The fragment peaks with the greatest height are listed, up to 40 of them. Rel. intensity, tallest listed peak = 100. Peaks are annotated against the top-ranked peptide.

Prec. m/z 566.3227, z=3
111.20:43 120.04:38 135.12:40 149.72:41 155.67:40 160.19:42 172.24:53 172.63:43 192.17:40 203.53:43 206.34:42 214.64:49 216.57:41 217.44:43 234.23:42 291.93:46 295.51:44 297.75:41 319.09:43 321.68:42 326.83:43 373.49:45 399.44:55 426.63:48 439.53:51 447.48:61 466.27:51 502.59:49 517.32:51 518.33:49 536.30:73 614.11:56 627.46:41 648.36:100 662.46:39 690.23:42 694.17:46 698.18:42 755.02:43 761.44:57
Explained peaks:
536.30	y_2 +C(cam)K(tmt)
517.32	b_3 +(tmt)-LSS
648.36	b_4 +M
761.44	b_5 +L
Candidate: (tmt)-LSSMLITWC(cam)K(tmt) (0.90)
Modifications: a TMT 6/10/11-plex tag on the N-terminus, carbamidomethylation on C9 and a TMT 6/10/11-plex tag on K10
Calculated mass: 1695.9458 Da
Precursor error: +0.3 ppm
Intensity explained: 15%
Protein match: Sulfhydryl light chain (MGAL_10B035165, A0A8B6BHU6)
Residues: 195-204
Taxon: Mytilus galloprovincialis

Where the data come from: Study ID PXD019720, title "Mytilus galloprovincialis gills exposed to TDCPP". Organism of origin: Mytilus galloprovincialis. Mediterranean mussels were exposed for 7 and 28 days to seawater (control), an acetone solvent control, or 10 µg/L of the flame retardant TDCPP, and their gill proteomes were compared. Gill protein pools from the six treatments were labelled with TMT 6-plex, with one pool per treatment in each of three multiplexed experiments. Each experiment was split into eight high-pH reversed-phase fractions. Sample details: run type: fraction series; material: gills; mixed conditions: control, solvent control (acetone) and TDCPP 10 µg/L at 7 and 28 days; extract: high pH reversed-phase peptide fraction; fraction: fraction 8. The peptides come from proteins digested with trypsin. Instrument | LTQ Orbitrap Elite.